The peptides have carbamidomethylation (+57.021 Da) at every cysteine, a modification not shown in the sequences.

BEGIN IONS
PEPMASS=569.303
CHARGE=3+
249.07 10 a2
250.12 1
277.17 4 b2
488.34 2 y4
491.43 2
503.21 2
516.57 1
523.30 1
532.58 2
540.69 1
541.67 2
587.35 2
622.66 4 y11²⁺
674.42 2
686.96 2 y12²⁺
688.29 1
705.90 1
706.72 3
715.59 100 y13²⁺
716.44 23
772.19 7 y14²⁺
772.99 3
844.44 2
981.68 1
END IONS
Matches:
- YLGEYVHGLSVEALR 99%
Chemical formula: C78H120N20O23
Monoisotopic mass: 1704.8835 Da
Backbone bonds with an ion: 5 of 14
Observed mass: 1704.887 Da
Order taken from the database: Y5-V11, E12-R15

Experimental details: The sample is from Populus tremula x Populus alba. Conditions of this sample: strain: INRA 717-1B4; material: leaf; extract: chitin bead affinity pull-down, SDS-PAGE gel slice in-gel tryptic digest. Digestion protease: trypsin. Measurements were performed with LTQ Orbitrap Velos as the instrument. Fragment m/z values are accurate only to about 0.5.